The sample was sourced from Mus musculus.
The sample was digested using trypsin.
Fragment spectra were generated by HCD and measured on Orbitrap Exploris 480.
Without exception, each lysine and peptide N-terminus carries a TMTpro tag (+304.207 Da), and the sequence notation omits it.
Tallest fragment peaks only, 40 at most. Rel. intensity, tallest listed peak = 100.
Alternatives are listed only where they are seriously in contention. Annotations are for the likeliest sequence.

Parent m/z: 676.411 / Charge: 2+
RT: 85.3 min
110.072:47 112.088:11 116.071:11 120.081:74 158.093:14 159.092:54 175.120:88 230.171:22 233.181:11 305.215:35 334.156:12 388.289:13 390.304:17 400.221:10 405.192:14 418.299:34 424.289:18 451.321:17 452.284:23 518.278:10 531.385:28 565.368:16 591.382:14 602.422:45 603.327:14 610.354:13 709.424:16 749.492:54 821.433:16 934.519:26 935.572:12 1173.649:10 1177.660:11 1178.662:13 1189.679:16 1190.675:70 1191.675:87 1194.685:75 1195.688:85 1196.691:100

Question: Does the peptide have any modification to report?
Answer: Modifications to report: none.

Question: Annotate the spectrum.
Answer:
| m/z | ion |
|---|---|
| 175.120 | y1 |
| 603.327 | y4 |
| 821.433 | y6 |
| 934.519 | y7 |
| 418.299 | b1 |
| 531.385 | b2 |
| 602.422 | b3 |
| 749.492 | b4 |
| 935.572 | b5 |
| 158.093 | y1-17 |
| 400.221 | y3-17 |
| 390.304 | a1 |
| 405.192 | int AFW |
| 518.278 | int IAFW |
| 112.088 | immonium R-17 |
| 120.081 | immonium F |
| 159.092 | immonium W |
| 305.215 | intact tag |

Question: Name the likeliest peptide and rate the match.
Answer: LIAFWLER
Probability correct: 99%

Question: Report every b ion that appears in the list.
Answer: b1, b2, b3, b4 and b5.

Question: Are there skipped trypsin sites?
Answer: Zero.

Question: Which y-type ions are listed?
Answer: y1, y4, y6 and y7.

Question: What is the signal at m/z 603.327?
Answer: You are looking at y4 at m/z 603.327, which corresponds to the last 4 residues (WLER), charge 1+.